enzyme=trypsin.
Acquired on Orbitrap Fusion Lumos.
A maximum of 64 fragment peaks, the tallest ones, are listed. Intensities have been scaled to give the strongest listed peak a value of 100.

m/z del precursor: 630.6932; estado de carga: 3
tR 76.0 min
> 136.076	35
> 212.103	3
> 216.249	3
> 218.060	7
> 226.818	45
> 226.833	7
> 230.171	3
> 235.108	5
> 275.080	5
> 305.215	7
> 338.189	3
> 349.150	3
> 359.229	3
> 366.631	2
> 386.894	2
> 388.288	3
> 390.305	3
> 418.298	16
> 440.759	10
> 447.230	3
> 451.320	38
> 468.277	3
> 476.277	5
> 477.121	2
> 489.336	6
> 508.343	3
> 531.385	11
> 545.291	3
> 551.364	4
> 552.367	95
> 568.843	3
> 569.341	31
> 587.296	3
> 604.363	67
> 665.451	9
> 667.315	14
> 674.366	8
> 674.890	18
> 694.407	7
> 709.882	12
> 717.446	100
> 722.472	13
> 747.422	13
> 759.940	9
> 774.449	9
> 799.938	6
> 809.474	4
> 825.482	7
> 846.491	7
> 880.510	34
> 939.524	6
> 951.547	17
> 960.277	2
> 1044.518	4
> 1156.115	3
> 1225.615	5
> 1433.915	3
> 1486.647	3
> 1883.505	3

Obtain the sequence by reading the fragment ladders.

Precursor neutral mass is 1889.058 Da (m/z 630.6932, charge state 3+).

The y series is read from the C-terminus and starts from water plus a proton (19.018):
y1 451.320: +432.302 = K(+304.21)
y2 552.367: +101.047 = T
y3 665.451: +113.084 = L/I
y4 722.472: +57.021 = G
y5 825.482: +103.010 = C
y6 939.524: +114.042 = N
From the final y ion to the whole peptide (MH+): 950.54 = residues not identified by this step

b series from the N-terminal end, starting value H+ (1.007):
b1 418.298: +417.291 = L/I with the terminal +304.21
b2 489.336: +71.038 = A
b3 604.363: +115.027 = D
b4 717.446: +113.083 = L/I
b5 880.510: +163.064 = Y
b6 951.547: +71.037 = A
b? 1225.615: +274.068 = tentatively C(+57.02) + N, order unknown
What is left from the last b ion to MH+ less water: 646.44 = residues not identified by this step

Matched peptide: (+304.21)-IADIYANCGITK(+304.21). Calculated mass: 1889.058 Da. The mass differences alone cannot distinguish L from I.

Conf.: high
Peak annotations:
717.446 b(4)
552.367 y(2)
604.363 b(3)
451.320 y(1)
136.076 Imm-Y
880.510 b(5)
951.547 b(6)
418.298 b(1)
722.472 y(4)
665.451 y(3)
218.060 int(NC)
305.215 whole tag
825.482 y(5)
489.336 b(2)
939.524 y(6)
275.080 int(NCG)
1225.615 b(9)
235.108 int(YA)
390.305 a(1)
349.150 int(YAN)